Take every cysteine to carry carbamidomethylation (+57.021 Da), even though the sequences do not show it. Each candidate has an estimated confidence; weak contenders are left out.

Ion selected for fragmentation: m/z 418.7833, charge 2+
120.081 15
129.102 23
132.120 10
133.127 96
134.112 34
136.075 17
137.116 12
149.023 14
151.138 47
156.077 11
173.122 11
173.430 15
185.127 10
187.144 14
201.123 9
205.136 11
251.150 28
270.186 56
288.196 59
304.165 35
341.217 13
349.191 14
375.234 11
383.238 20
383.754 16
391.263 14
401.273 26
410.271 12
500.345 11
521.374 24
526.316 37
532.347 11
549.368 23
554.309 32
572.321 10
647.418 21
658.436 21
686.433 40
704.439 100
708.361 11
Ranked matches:
1) K(+4)GFVLHK(+4) (prob. 99%)
Modified residues: a SILAC label on K1 and a SILAC label on K7 | Monoisotopic mass: 835.5520 Da | Share of listed intensity explained: 65% | Cleavages seen: 5 of 6 | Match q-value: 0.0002 | Protein: SERPINE1 mRNA-binding protein 1 (SERBP1, Q8NC51) | Observed mass: 835.552 Da
Fragment ions: {"151.138": "y1", "288.196": "y2", "500.345": "y4", "647.418": "y5", "704.439": "y6", "549.368": "b5", "686.433": "b6", "133.127": "y1-H2O", "134.112": "y1-NH3", "270.186": "y2-H2O", "173.122": "b2-NH3", "532.347": "b5-NH3", "521.374": "a5", "658.436": "a6", "410.271": "p-NH3++", "251.150": "int. LH", "304.165": "int. GFV", "120.081": "imm. F"}

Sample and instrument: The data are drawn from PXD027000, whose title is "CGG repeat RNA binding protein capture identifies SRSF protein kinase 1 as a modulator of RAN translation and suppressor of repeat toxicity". Species of origin: Homo sapiens. The sample: strain: HEK293T; material: cells; extract: FLAG pull-down of PP7-tagged RNA. Protease for the digest: trypsin. Instrument and fragmentation method: Orbitrap Fusion, HCD.